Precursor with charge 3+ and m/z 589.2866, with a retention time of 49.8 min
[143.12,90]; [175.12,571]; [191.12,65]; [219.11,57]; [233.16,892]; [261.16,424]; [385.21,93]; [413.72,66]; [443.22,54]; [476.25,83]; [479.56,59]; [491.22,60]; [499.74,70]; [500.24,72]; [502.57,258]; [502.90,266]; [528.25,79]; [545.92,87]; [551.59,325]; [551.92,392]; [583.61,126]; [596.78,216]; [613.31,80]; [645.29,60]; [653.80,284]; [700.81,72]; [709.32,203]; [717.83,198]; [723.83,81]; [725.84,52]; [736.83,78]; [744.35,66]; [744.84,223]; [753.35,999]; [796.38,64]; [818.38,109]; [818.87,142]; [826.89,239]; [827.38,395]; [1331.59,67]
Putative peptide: LFAQNHND(cam)RHSVDR
Chance of being right: 35%
Runners-up: LFAQNH(cam)NDRHSVDR - 35%; something else - 30%
The fragments leave the site open.
Observed mass: 1764.838 Da
Annotation for the leading candidate:
[143.12,90] (unknown); [175.12,571] (y1); [191.12,65] (internal FA-CO); [219.11,57] (internal FA); [233.16,892] (a2); [261.16,424] (b2); [385.21,93] (y6++); [413.72,66] (unknown); [443.22,54] (b4-NH3); [476.25,83] (y4); [479.56,59] (unknown); [491.22,60] (unknown); [499.74,70] (unknown); [500.24,72] (unknown); [502.57,258] (y12+++); [502.90,266] (y12+++ isotope); [528.25,79] (y8++); [545.92,87] (unknown); [551.59,325] (y13+++); [551.92,392] (y13+++ isotope); [583.61,126] (precursor-NH3+++); [596.78,216] (y9++); [613.31,80] (y5); [645.29,60] (y10-NH3++); [653.80,284] (y10++); [700.81,72] (unknown); [709.32,203] (y11-NH3++); [717.83,198] (y11++); [723.83,81] (unknown); [725.84,52] (unknown); [736.83,78] (unknown); [744.35,66] (y12-H2O++); [744.84,223] (y12-NH3++); [753.35,999] (y12++); [796.38,64] (b13++); [818.38,109] (y13-NH3++); [818.87,142] (y13-NH3++ isotope); [826.89,239] (y13++); [827.38,395] (unknown); [1331.59,67] (unknown)

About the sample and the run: Sample organism: Arabidopsis thaliana. Conditions of this sample: extract: in-gel trypsin digest. The proteins underwent trypsin digestion. Instrument = Q Exactive.